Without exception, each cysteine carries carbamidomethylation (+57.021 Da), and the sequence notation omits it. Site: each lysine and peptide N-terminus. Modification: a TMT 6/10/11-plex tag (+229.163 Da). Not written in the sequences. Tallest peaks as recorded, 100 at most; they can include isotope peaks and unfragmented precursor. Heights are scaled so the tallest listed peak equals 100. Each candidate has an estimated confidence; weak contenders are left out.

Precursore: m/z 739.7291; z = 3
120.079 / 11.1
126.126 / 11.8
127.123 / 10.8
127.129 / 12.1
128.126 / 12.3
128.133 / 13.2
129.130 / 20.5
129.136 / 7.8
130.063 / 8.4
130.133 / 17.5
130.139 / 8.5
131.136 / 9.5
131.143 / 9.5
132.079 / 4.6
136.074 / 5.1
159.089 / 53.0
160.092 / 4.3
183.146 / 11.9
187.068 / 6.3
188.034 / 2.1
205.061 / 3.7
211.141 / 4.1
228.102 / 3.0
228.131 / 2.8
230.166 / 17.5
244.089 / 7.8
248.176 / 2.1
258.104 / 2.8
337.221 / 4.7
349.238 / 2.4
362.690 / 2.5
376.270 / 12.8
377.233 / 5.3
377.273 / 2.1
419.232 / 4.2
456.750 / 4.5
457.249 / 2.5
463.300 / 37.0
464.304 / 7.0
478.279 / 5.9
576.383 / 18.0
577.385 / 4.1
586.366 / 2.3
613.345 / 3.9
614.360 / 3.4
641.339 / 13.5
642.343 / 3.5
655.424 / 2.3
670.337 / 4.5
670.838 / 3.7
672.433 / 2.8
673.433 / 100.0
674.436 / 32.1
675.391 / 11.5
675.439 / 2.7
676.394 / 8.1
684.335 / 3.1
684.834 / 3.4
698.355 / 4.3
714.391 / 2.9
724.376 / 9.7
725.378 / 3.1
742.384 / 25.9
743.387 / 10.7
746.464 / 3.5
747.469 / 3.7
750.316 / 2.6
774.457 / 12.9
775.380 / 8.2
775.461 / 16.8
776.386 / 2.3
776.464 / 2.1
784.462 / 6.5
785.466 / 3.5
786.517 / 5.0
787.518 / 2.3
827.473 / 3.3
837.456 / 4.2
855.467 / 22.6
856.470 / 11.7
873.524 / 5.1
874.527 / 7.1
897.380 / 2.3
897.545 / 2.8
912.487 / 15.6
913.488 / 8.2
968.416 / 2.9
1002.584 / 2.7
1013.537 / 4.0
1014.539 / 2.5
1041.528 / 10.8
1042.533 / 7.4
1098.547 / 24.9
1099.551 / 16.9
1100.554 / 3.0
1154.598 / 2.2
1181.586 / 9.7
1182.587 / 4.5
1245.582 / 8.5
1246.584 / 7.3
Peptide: FTYTLGEGM[Oxidation]WLPLSK - almost certain, 99%
Chemical formula: C99[13C]8H163N19[15N]2O27S | Precursor error: -13.6 ppm | Explained intensity: 81% | Protein's organism: Mus musculus | Observed mass: 2216.165 Da | Order taken from the database: none
Matched peaks:
120.08  immonium F
126.13  tag reporter
127.12  tag reporter
127.13  tag reporter
128.13  tag reporter
128.13  tag reporter
129.13  tag reporter
129.14  tag reporter
130.13  tag reporter
130.14  tag reporter
131.14  tag reporter
131.14  tag reporter
136.07  immonium Y
159.09  immonium W
160.09  immonium W 13C
183.15  int. LP-CO
187.07  int. GE
205.06  int. GM[Oxidation]
211.14  int. LP
230.17  cleaved tag
244.09  int. GEG
337.22  y4++
349.24  a1
376.27  y1
377.23  b1
377.27  y1 13C
463.30  y2
464.30  y2 13C
478.28  b2
576.38  y3
577.39  y3 13C
613.35  a3
641.34  b3
642.34  b3 13C
655.42  y4-H2O
673.43  y4
674.44  y4 13C
675.44  y4 13C2
714.39  a4
724.38  b4-H2O
725.38  b4-H2O 13C
742.38  b4
743.39  b4 13C
786.52  y5
787.52  y5 13C
827.47  a5
837.46  b5-H2O
855.47  b5
856.47  b5 13C
912.49  b6
913.49  b6 13C
1013.54  a7
1014.54  a7 13C
1041.53  b7
1042.53  b7 13C
1098.55  b8
1099.55  b8 13C
1100.55  b8 13C2
1181.59  b9-CH4SO
1182.59  b9-CH4SO 13C
1245.58  b9
1246.58  b9 13C

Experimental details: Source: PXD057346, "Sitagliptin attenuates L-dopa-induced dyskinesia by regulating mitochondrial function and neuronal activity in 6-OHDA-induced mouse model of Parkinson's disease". Sample: Mus musculus. Sample details: run type: fraction series; material: striatum; mixed conditions: vehicle + L-dopa and sitagliptin + L-dopa; fraction: fraction 01. Peptides were generated by digestion with trypsin. These are HCD spectra acquired on Orbitrap Exploris 240.